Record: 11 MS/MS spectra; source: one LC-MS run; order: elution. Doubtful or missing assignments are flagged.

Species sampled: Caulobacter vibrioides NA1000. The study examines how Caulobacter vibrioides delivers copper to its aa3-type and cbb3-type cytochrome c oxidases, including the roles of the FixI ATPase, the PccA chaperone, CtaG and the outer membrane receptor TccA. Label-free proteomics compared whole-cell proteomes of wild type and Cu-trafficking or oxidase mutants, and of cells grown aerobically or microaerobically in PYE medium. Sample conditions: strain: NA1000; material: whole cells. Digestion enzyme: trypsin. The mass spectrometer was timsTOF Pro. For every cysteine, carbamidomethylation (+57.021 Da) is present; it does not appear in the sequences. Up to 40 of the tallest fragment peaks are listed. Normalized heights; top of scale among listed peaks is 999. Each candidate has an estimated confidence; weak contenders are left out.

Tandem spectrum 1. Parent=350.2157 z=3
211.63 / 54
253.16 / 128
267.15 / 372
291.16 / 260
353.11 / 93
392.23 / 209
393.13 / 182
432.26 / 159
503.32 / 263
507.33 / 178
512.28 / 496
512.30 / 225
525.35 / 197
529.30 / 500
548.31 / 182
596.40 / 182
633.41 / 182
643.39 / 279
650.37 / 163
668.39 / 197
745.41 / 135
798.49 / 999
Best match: LHLRPVSAR
Certainty: probable
Competing matches: none
Calculated monoisotopic mass: 1047.6301 Da; Cleavages seen: 3 of 8; Protein match: BrnT-related ribonuclease toxin (brnT, A0A0H3C3Y0); Residues: 75-83; Neutral mass: 1047.625 Da
Assignments:
y4	432.26
y5 +P	529.30
y7 +LR	798.49
y5-NH3	512.28
y6-NH3	668.39
b4-NH3	503.32

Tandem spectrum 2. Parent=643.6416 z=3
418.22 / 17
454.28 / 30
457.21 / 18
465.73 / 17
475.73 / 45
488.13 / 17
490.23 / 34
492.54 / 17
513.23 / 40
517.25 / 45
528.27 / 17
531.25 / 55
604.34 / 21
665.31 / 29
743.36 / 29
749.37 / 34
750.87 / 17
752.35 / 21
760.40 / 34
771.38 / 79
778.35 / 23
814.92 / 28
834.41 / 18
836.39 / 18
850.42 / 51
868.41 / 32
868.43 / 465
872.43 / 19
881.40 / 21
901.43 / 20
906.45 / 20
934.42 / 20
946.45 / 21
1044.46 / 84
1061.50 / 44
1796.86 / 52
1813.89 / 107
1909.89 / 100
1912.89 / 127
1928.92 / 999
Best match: DGEKKPDYQPGMELHGK
Certainty: probable
Competing matches: none
Calculated monoisotopic mass: 1927.9098 Da; Cleavages seen: 4 of 16; Protein match: Electron transfer flavoprotein-ubiquinone oxidoreductase (fzeA, A0A0H3C7Z9); Residues: 168-184; Neutral mass: 1927.903 Da
Assignments:
y4	454.28
y7 +GME	771.38
y8 +P	868.43
y16	1813.89
b9(2+)	531.25
y8-H2O	850.42
y9-NH3(2+)	490.23
y16-NH3	1796.86
b7-H2O	752.35
b9-NH3	1044.46
parent	1928.92
internal PGMELH	665.31

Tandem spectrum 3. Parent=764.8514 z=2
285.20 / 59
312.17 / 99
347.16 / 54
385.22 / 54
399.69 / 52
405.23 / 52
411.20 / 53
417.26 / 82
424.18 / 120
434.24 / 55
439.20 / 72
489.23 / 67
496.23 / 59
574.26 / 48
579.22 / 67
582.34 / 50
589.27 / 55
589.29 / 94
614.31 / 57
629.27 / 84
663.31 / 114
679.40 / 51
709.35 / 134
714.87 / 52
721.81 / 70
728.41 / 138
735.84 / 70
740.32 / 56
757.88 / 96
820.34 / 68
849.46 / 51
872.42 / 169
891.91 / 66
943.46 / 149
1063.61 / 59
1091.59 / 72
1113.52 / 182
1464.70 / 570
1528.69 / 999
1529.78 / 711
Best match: GFFSM[+15.9949]AYEYNKR
Certainty: probable
Competing matches: none
Calculated monoisotopic mass: 1527.6816 Da; Cleavages seen: 6 of 11; Protein match: TonB-dependent outer membrane receptor (CCNA_01155, A0A0H3C8S1); Residues: 217-228; Neutral mass: 1527.688 Da
Assignments:
y3 +NKR	417.26
y5 +EY	709.35
y6 +Y	872.42
y7 +A	943.46
y9(2+) +SM[+15.9949]	589.27
b4	439.20
b7 +M[+15.9949]AY	820.34
y2-H2O	285.20
a4	411.20
parent	1528.69

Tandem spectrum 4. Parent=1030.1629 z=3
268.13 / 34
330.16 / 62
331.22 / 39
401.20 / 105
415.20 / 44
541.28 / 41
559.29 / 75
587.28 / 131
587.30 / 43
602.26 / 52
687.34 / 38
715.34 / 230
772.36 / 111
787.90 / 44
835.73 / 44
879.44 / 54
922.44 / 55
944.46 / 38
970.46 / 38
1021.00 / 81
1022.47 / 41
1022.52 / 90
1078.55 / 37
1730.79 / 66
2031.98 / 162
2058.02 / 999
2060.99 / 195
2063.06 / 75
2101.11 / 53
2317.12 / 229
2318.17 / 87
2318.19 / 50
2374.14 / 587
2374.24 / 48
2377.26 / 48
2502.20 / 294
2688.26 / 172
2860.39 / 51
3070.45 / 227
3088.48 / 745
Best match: IDTAWQGPTSGMAGAAAGVGTVALSGEGEDRR
Certainty: probable
Competing matches: none
Calculated monoisotopic mass: 3087.4680 Da; Cleavages seen: 9 of 31; Protein match: Uncharacterized protein (CCNA_01049, A0A0H3C8I3); Residues: 47-78; Neutral mass: 3087.467 Da
Assignments:
y2 +RR	331.22
y22	2031.98
y25 +PTS	2317.12
y26 +G	2374.14
y27 +Q	2502.20
y28 +W	2688.26
y30 +TA	2860.39
b3 +IDT	330.16
b4 +A	401.20
b5 +W	587.28
b6 +Q	715.34
b7 +G	772.36
b9 +PT	970.46
a5	559.29
a6	687.34
parent	3088.48

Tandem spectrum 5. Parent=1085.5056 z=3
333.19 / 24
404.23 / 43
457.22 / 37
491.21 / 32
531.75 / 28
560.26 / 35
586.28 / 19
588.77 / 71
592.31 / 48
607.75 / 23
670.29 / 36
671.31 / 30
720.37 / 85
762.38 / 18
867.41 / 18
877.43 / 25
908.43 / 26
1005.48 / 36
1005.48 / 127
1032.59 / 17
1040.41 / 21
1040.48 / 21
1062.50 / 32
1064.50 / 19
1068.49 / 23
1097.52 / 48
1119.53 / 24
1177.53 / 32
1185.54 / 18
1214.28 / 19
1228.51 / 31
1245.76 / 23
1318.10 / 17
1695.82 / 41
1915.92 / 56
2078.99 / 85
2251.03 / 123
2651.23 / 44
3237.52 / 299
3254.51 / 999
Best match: FVDELPIAHVDAASETGYYGGGPGMQSTAASR
Certainty: probable
Competing matches: none
Calculated monoisotopic mass: 3253.4986 Da; Cleavages seen: 14 of 31; Protein match: DNA 3'-5' helicase (uvrD, A0A0H3C7U0); Residues: 660-691; Neutral mass: 3253.495 Da
Assignments:
y3 +ASR	333.19
y4 +A	404.23
y6 +ST	592.31
y7 +Q	720.37
y9 +GM	908.43
y10 +P	1005.48
y11 +G	1062.50
y11(2+)	531.75
y12 +G	1119.53
y12(2+)	560.26
y13(2+) +G	588.77
y24(2+)	1185.54
y27 +PIA	2651.23
b4	491.21
b16	1695.82
b18 +GY	1915.92
b19 +Y	2078.99
b20(2+) +G	1068.49
b5-H2O	586.28
parent	3254.51

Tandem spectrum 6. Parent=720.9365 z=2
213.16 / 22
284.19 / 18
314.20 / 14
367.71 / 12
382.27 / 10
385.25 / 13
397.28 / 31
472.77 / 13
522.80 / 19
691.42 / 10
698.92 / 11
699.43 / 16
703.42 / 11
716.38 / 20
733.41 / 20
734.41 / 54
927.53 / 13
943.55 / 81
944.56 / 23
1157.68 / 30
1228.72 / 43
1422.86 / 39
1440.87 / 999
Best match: VLALTPISAFRPR
Certainty: probable
Competing matches: none
Calculated monoisotopic mass: 1439.8613 Da; Cleavages seen: 5 of 12; Protein match: NAD kinase (nadK, P58056); Residues: 177-189; Neutral mass: 1439.858 Da
Assignments:
y6	733.41
y8 +PI	943.55
y9(2+) +T	522.80
y10 +L	1157.68
y11 +A	1228.72
b3 +VLA	284.19
b4 +L	397.28
y6-NH3	716.38
parent	1440.87

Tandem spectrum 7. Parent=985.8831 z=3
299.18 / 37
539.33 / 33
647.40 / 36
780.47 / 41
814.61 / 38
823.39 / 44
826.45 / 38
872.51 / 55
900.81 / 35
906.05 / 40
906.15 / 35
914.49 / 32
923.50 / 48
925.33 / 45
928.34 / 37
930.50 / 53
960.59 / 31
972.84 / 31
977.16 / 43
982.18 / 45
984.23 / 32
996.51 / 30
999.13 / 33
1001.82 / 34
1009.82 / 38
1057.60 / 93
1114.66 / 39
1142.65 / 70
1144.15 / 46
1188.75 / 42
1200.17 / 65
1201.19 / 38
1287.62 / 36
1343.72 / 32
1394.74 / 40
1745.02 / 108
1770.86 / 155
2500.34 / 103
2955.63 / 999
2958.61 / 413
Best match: TLGALTDGLGNAQPSGPLSLRPPVQGAIVR
Certainty: possible
Competing matches: none
Neutral mass: 2954.627 Da
Assignments:
y15(2+)	780.47
y17(2+) +PS	872.51
y21(2+)	1057.60
y23(2+) +GL	1142.65
y24(2+) +D	1200.17
y25 +T	2500.34
b11-NH3	996.51
parent	2955.63

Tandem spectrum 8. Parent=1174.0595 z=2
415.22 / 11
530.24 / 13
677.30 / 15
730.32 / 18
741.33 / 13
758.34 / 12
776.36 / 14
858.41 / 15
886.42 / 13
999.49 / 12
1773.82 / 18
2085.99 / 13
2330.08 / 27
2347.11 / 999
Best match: NFAQDTVVCAEILGVEADMHK
Certainty: probable
Competing matches: none
Calculated monoisotopic mass: 2346.0984 Da; Cleavages seen: 8 of 20; Protein match: Deoxyhypusine synthase-like protein (CC_0359, Q9AB72); Residues: 275-295; Neutral mass: 2346.104 Da
Assignments:
y3 +MHK	415.22
y4 +D	530.24
y6 +EA	730.32
y8 +GV	886.42
y9 +L	999.49
y19	2085.99
b6	677.30
b7 +V	776.36
b7-H2O	758.34
b8-NH3	858.41
parent	2347.11

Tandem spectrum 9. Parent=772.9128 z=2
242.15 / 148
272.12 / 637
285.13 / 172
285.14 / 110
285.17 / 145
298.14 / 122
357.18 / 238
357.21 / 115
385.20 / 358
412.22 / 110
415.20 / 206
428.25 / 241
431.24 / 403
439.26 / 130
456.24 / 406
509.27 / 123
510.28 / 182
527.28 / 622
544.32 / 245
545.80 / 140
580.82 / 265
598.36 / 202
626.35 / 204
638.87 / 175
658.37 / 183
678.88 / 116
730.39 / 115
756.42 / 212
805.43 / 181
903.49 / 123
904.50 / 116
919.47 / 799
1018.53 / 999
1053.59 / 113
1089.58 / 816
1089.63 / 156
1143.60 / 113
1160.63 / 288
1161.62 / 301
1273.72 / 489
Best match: DGVLAAVNFNIFHK
Certainty: confident
Competing matches: none
Calculated monoisotopic mass: 1543.8147 Da; Cleavages seen: 9 of 13; Protein match: non-reducing end alpha-L-arabinofuranosidase (abfA, A0A0H3C6Q9); Residues: 344-357; Neutral mass: 1543.811 Da
Assignments:
y3 +FHK	431.24
y4 +I	544.32
y5 +N	658.37
y6 +F	805.43
y7 +N	919.47
y8 +V	1018.53
y9 +A	1089.58
y10 +A	1160.63
y10(2+)	580.82
y11 +L	1273.72
b3 +DGV	272.12
b4 +L	385.20
b5 +A	456.24
b6 +A	527.28
b7 +V	626.35
y10-NH3	1143.60
b6-H2O	509.27
a4	357.21
a5	428.25
internal AAV	242.15
y10 M+1	1161.62

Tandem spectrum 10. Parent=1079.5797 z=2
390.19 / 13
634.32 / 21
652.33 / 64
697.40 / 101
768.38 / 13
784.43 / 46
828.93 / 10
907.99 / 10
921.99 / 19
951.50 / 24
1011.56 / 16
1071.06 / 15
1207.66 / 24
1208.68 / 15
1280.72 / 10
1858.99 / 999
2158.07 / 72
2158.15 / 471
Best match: LWPPTGDLAPVNISPPLGEGK
Certainty: probable
Competing matches: none
Calculated monoisotopic mass: 2157.1470 Da; Cleavages seen: 6 of 20; Protein match: Very short patch repair (Vsr) endonuclease (CCNA_02876, A0A0H3CDB8); Residues: 119-139; Neutral mass: 2157.145 Da
Assignments:
y4	390.19
y7 +PPL	697.40
y8 +S	784.43
y10 +NI	1011.56
y12 +PV	1207.66
y19	1858.99
b9	951.50
b6-H2O	634.32
parent-NH3(2+)	1071.06

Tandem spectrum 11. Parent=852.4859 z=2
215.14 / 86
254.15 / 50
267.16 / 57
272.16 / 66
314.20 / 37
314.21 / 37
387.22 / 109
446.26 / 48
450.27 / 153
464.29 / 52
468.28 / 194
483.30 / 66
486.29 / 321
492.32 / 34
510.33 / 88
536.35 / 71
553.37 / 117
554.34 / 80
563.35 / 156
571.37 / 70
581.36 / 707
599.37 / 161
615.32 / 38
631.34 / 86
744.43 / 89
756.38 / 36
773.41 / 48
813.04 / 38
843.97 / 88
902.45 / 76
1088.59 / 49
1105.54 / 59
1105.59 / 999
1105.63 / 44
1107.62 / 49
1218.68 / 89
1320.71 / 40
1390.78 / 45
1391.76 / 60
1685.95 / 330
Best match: TLVATLPTYLNALEGK
Certainty: probable
Competing matches: none
Calculated monoisotopic mass: 1702.9505 Da; Cleavages seen: 7 of 15; Protein match: Protein translocase subunit SecA (secA, B8H392); Residues: 108-123; Neutral mass: 1702.957 Da
Assignments:
y4	446.26
y6 +NA	631.34
y7 +L	744.43
y10 +PTY	1105.59
y11 +L	1218.68
y13 +AT	1390.78
b2 +TL	215.14
b3 +V	314.21
b5 +AT	486.29
b6 +L	599.37
b5-H2O	468.28
b6-H2O	581.36
parent-NH3(2+)	843.97
internal VAT	272.16